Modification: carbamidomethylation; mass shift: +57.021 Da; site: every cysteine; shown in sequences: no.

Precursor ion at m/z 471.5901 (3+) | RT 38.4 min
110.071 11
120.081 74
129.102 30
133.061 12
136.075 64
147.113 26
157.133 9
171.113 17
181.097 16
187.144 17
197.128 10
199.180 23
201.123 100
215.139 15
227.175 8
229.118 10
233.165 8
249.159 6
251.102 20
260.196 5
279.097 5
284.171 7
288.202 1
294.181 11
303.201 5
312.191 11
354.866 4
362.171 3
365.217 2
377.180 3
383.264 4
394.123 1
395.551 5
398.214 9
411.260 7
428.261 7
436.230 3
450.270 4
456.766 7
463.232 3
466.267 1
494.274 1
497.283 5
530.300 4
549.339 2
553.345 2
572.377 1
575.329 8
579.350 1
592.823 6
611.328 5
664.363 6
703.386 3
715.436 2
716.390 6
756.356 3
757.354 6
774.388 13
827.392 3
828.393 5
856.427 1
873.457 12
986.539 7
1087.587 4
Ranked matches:
1. DLPTIVYNVNHK (high, 99%)
Modified residues: none
Matched intensity: 56%
Bonds covered: 10 of 11
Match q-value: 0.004
Measured neutral mass: 1411.748 Da
Cleavage: one end was not made by the enzyme
Fragment matches: 147.113 is y(1), 284.171 is y(2), 398.214 is y(3), 497.283 is y(4), 611.328 is y(5), 774.388 is y(6), 873.457 is y(7), 986.539 is y(8), 1087.587 is y(9), 592.823 is y(10)++, 395.551 is y(10)+++, 229.118 is b(2), 129.102 is y(1)-H2O, 856.427 is y(7)-NH3, 201.123 is a(2), 187.144 is internal TI-CO, 197.128 is internal TI-H2O, 215.139 is internal TI, 294.181 is internal LPT-H2O, 312.191 is internal LPT, 377.180 is internal VYN, 411.260 is internal PTIV, 110.071 is imm H, 136.075 is imm Y

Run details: Proteolysis was carried out with trypsin. The measurements were made on Q Exactive HF.